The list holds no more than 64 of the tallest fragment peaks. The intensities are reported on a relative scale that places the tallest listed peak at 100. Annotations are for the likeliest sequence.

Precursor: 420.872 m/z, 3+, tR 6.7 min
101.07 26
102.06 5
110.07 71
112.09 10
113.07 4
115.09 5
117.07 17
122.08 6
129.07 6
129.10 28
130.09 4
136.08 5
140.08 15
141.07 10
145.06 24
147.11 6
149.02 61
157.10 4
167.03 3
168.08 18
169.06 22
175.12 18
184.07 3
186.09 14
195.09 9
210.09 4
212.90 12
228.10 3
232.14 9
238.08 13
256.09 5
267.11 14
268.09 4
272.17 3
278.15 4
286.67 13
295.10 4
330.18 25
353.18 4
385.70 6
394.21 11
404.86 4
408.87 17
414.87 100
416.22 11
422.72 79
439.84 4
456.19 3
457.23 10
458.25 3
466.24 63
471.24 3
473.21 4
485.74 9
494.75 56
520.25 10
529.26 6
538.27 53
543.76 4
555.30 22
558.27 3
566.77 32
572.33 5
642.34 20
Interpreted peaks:
- y1, 175.12
- y2, 232.14
- y5, 572.33
- y5^2, 286.67
- y6^2, 330.18
- y7^2, 394.21
- y8^2, 422.72
- y9^2, 466.24
- y10^2, 494.75
- y11^2, 538.27
- y12^2, 566.77
- b2, 186.09
- b12^2, 543.76
- y4-NH3, 458.25
- y5-NH3, 555.30
- y5-NH3^2, 278.15
- y6-NH3, 642.34
- y7-NH3^2, 385.70
- y9-H2O^2, 457.23
- y10-H2O^2, 485.74
- y11-H2O^2, 529.26
- y12-NH3^2, 558.27
- b2-H2O, 168.08
- b2-NH3, 169.06
- b3-NH3, 256.09
- b6-H2O, 456.19
- a1, 101.07
- precursor-H2O^3, 414.87
- int(GS-CO), 117.07
- int(GS), 145.06
- imm. R-NH3, 112.09
Peptide call: QGSGSGQSPSRGR - confident
Modifications: none
Chemical formula: C47H81N21O20
Explained intensity: 66%
Cleavages seen: 10 of 12
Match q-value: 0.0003
Protein: Hornerin (HRNR, Q86YZ3)
Organism: Homo sapiens
Neutral mass: 1259.594 Da

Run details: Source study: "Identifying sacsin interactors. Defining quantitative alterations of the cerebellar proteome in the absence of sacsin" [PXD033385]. Organisms in this study: Homo sapiens and Mus musculus. Experimental condition: strain: SH-SY5Y; material: SH-SY5Y cells differentiated into neurons; genotype: SACS knockout; treatment: anti-sacsin immunoprecipitation; extract: sacsin immunoprecipitation eluate; method: Q Exactive HF. Protease for the digest: trypsin. Peptides were fragmented with HCD.